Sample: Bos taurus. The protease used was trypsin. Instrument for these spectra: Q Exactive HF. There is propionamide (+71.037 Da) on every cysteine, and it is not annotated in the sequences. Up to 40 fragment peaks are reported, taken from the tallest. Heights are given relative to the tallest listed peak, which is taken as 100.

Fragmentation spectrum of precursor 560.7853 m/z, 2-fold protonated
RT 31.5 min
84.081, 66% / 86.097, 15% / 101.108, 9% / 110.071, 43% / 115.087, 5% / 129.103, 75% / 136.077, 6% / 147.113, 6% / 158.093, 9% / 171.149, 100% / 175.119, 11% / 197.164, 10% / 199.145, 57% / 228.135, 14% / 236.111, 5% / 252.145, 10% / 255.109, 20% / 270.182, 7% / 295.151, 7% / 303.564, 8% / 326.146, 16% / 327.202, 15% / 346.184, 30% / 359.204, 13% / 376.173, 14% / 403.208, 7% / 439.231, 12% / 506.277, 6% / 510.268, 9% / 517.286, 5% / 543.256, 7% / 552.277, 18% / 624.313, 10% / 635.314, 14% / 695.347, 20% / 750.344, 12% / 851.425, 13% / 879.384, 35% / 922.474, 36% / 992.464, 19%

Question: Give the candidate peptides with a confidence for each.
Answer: KLEDEFPSR
Confidence: secure, 99%

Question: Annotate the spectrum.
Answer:
- y(1), 175.119
- y(3), 359.204
- y(4), 506.277
- y(5), 635.314
- y(6), 750.344
- y(7), 879.384
- y(8), 992.464
- y(1)-NH3, 158.093
- a(1), 101.108
- precursor-NH3 2+, 552.277
- Imm-K-NH3, 84.081
- Imm-L/I, 86.097

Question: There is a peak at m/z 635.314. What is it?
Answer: The annotation at m/z 635.314 is y(5), which stands for the last 5 residues (EFPSR), charge 1+.